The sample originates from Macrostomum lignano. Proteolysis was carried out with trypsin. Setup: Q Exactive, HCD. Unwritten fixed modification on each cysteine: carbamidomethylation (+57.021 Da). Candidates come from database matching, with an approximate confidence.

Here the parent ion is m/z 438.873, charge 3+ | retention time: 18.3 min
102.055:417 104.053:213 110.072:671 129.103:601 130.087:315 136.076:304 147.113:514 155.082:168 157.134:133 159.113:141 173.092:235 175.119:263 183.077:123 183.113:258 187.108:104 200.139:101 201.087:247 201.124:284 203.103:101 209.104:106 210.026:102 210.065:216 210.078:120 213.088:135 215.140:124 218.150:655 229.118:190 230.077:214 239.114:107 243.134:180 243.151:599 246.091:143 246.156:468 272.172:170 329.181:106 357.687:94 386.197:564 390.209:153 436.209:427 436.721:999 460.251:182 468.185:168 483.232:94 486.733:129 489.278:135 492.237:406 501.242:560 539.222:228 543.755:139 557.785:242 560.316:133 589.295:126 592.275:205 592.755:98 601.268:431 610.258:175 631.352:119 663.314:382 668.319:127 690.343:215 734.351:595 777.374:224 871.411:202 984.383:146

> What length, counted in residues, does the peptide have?
12 residues in total.

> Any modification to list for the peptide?
Nope.

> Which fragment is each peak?
y(1) +K 147.113; y(2) +A 218.150; y(5) +MNE 592.275; y(6) +A 663.314; y(7) +A 734.351; y(8) +H 871.411; y(8)^2+ 436.209; y(9)^2+ +T 486.733; y(10)^2+ +N 543.755; y(11)^2+ +D 601.268; b(2) +LD 229.118; y(1)-H2O 129.103; y(1)-NH3 130.087; y(2)-H2O 200.139; y(3)-H2O 329.181; y(11)-NH3^2+ 592.755; a(2) 201.124; internal-DNTH 468.185; imm E 102.055; imm M 104.053; imm H 110.072

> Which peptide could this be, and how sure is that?
LDNTHAAMNEAK, probability 90%

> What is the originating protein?
Rootletin (A0A1I8FWZ5), residues 1782 to 1793 (not unique: other genes encoding it, 2).

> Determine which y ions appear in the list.
y1, y2, y5, y6, y7, y8, y9, y10 and y11.